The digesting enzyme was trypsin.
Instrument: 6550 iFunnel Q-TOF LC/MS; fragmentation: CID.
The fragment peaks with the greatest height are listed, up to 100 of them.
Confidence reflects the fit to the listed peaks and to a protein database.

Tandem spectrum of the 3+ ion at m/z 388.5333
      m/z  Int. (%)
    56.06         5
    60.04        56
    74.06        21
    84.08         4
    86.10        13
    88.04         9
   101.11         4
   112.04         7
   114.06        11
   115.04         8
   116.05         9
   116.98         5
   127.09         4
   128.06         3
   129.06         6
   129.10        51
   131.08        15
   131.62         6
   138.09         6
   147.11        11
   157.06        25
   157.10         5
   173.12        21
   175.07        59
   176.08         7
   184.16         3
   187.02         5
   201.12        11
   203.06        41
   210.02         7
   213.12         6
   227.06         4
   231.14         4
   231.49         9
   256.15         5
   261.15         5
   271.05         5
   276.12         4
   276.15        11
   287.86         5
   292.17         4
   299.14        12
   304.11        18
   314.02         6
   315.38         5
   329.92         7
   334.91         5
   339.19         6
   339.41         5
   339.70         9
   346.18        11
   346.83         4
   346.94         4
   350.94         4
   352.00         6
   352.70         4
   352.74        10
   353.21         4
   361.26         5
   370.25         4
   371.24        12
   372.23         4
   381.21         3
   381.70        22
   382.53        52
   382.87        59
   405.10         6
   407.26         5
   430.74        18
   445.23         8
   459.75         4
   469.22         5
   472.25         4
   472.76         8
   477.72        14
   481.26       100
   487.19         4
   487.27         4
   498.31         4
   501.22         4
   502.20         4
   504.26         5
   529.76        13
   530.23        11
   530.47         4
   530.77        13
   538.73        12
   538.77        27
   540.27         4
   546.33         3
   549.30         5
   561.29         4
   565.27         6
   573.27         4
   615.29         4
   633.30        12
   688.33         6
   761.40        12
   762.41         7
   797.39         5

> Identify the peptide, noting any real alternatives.
SDTVKEDIEK
How sure: 99%

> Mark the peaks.
a1 = 60.04; y1^2+ = 74.06; immonium L/I = 86.10; immonium D = 88.04; immonium K = 101.11; y1-H2O = 129.10; y1 = 147.11; a2 = 175.07; b2 = 203.06; a3 = 276.12; y2 = 276.15; b3 = 304.11; y6^2+ = 381.21; prec-H2O^3+ = 382.53; prec-H2O^3+ isotope = 382.87; y7^2+ = 430.74; y8-H2O^2+ = 472.25; y8^2+ = 481.26; y4 = 504.26; y9-H2O^2+ = 529.76; y9^2+ = 538.77; y5-H2O = 615.29; y5 = 633.30; y6 = 761.40

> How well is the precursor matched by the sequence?
Compared with the calculated m/z (388.5312), the error amounts to +5.4 ppm.

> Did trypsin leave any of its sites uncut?
Missed sites: 1, after K5.

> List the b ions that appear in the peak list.
b2 and b3.

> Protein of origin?
Ran-binding protein 1-b-like protein (L484_007590, W9RUR3, Morus notabilis), residues 204 to 213.